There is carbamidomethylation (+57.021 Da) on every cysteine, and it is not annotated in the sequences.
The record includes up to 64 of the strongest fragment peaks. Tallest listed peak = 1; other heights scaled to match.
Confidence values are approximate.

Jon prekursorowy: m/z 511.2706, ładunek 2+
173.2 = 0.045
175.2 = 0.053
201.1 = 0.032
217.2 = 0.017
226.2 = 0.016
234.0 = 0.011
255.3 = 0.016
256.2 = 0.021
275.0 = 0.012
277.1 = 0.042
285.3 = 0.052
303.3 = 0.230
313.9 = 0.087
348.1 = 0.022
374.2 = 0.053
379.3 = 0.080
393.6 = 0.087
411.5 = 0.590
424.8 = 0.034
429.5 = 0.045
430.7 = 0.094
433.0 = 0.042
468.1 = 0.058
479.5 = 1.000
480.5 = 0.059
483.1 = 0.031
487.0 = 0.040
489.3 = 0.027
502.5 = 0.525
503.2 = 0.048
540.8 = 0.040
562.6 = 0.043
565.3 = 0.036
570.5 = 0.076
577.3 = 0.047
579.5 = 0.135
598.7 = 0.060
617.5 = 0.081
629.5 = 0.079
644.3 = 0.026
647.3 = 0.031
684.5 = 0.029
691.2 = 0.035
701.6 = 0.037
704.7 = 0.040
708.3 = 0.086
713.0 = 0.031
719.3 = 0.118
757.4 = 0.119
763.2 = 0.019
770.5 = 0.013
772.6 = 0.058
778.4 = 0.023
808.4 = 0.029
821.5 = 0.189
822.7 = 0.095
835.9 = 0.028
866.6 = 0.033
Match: SLLEM(ox)EKR
Est. probability: 80%
Could also be: TVLEKEM(ox)R (confidence 15%)
Different peptides fit this precursor.
Annotation, taking the likeliest candidate:
- y6++, 411.5
- precursor-H2O++, 502.5
- y2+, 303.3
- y6+, 821.5
- y4+, 579.5
- b6+, 719.3
- y5+, 708.3
- y1+, 175.2
- y2-H2O+, 285.3
- a2+, 173.2
- b2+, 201.1

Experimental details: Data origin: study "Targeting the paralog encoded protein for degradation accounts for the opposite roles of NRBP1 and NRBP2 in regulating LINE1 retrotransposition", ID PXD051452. Biological source: Homo sapiens. The sample: strain: MCF-7; material: cells; extract: immunoprecipitate, in-gel trypsin digest. Proteins were proteolysed with trypsin. Expect fragment mass errors of up to 0.5 m/z.